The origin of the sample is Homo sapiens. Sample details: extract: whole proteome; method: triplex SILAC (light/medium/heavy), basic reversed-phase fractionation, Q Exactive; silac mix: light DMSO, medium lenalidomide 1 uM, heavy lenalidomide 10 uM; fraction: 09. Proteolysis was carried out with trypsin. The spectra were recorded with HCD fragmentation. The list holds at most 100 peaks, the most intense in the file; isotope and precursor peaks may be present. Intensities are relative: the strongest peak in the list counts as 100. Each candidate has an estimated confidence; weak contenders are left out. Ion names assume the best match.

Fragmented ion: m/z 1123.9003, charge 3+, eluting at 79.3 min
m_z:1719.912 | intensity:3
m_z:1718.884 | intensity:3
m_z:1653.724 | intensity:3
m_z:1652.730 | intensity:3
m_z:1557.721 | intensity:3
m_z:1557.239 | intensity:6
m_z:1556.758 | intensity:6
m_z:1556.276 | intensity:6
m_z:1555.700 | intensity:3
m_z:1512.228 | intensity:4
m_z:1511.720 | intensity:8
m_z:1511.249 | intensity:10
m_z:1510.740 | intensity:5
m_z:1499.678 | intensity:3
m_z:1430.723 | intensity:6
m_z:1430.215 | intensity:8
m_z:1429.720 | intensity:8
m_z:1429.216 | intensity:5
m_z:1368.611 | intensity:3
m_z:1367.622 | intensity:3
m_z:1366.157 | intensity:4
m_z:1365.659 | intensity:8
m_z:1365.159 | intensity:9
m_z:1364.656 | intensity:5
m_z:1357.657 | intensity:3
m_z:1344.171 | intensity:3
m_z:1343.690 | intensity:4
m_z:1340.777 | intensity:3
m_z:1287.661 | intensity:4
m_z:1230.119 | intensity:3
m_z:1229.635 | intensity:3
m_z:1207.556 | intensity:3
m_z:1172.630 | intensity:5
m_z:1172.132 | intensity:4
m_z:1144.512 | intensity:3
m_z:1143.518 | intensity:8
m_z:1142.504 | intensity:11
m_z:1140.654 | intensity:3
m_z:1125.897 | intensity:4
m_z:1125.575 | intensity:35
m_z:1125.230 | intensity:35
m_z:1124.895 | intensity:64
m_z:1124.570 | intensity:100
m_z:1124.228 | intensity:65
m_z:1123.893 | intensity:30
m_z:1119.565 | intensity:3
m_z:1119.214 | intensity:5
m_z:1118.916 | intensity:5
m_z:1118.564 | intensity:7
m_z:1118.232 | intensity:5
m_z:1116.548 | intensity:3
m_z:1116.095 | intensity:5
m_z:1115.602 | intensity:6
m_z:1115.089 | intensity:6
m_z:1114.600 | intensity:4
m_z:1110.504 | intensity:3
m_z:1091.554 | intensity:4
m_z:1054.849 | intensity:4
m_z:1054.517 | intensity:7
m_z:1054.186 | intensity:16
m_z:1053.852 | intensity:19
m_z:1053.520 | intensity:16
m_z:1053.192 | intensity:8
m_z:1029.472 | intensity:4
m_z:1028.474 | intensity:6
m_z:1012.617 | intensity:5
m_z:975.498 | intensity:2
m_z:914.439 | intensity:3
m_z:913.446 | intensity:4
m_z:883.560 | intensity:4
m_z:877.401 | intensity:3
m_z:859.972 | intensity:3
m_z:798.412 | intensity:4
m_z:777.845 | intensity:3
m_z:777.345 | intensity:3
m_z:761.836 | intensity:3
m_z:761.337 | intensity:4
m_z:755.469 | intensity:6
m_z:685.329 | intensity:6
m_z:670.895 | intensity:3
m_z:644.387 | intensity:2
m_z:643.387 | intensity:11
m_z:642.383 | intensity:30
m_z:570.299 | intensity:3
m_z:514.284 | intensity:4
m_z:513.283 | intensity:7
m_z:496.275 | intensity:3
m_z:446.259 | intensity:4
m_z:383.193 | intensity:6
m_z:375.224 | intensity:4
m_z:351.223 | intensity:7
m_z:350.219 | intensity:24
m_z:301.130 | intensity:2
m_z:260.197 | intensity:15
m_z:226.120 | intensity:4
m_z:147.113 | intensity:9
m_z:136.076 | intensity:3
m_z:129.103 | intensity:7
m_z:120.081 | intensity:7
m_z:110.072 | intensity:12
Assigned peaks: [(110.072, "immonium H"), (120.081, "immonium F"), (129.103, "y1-H2O+"), (136.076, "immonium Y"), (147.113, "y1+"), (226.120, "int(PQ)"), (260.197, "y2+"), (301.130, "int(HY)"), (350.219, "b3+"), (351.223, "b3+ M+1"), (375.224, "y3+"), (383.193, "int(PVAD)"), (446.259, "y4+"), (496.275, "int(PVADI)"), (513.283, "b4+"), (514.284, "b4+ M+1"), (570.299, "b5+"), (642.383, "y6+"), (643.387, "y6+ M+1"), (644.387, "y6+ M+2"), (670.895, "y12++"), (685.329, "b6+"), (755.469, "y7+"), (777.345, "b14++"), (777.845, "b14++ M+1"), (798.412, "b7+"), (877.401, "b16++"), (883.560, "y8+"), (913.446, "b8+"), (1012.617, "y9+"), (1028.474, "b9+"), (1029.472, "b9+ M+1"), (1114.600, "y20++"), (1118.232, "precursor-NH3+++"), (1118.564, "precursor-NH3+++ M+1"), (1123.893, "precursor+++"), (1124.228, "precursor+++ M+1"), (1124.570, "precursor+++ M+2"), (1124.895, "precursor+++ M+3"), (1140.654, "y10+"), (1142.504, "b10+"), (1340.777, "y12+"), (1364.656, "b24++"), (1365.159, "b24++ M+1"), (1365.659, "b24++ M+2"), (1366.157, "b24++ M+3"), (1367.622, "b12+"), (1429.216, "y26++"), (1429.720, "y26++ M+1"), (1430.215, "y26++ M+2"), (1430.723, "y26++ M+3"), (1510.740, "y27++"), (1511.249, "y27++ M+1"), (1652.730, "b15+"), (1653.724, "b15+ M+1")]
Top candidate: VLHYGDLDDNPQGEVTFESLQEKIPVADIK (confident)
Modifications: none
Chemical formula: C150H233N37O51
Monoisotopic mass: 3368.6776 Da
Intensity explained: 67%
Backbone bonds with an ion: 22 of 29
Measured neutral mass: 3368.679 Da